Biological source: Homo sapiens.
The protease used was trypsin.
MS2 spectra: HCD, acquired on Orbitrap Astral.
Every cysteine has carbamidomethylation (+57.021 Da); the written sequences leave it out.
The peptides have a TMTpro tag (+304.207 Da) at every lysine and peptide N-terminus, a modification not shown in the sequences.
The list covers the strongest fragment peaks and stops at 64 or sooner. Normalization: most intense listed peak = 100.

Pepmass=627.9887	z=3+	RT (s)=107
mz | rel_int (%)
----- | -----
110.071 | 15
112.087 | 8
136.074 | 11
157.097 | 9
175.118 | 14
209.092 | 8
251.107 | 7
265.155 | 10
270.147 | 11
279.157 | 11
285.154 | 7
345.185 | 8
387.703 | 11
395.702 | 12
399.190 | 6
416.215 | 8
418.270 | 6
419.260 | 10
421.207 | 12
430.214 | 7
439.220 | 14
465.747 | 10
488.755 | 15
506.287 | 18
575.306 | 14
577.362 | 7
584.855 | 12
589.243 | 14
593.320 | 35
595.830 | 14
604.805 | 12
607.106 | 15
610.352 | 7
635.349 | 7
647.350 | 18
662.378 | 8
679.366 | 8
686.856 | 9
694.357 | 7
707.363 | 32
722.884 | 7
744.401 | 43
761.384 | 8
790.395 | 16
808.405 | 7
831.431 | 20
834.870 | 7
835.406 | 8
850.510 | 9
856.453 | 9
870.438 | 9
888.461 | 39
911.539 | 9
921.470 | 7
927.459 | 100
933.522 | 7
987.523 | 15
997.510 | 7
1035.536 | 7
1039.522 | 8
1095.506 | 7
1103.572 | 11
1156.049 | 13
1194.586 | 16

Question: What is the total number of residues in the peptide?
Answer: It contains 16 residues.

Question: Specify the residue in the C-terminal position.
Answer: Residue: arginine (R).

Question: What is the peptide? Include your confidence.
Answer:
1. NSSNTSVGSPSNTIGR, probability 99%

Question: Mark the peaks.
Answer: {"175.118": "y1", "647.350": "y6", "744.401": "y7", "831.431": "y8", "416.215": "y8²⁺", "888.461": "y9", "987.523": "y10", "419.260": "b1", "506.287": "b2", "593.320": "b3", "707.363": "b4", "808.405": "b5", "870.438": "y9-H2O", "575.306": "b3-H2O", "790.395": "b5-H2O", "679.366": "a4", "112.087": "imm(R-NH3)"}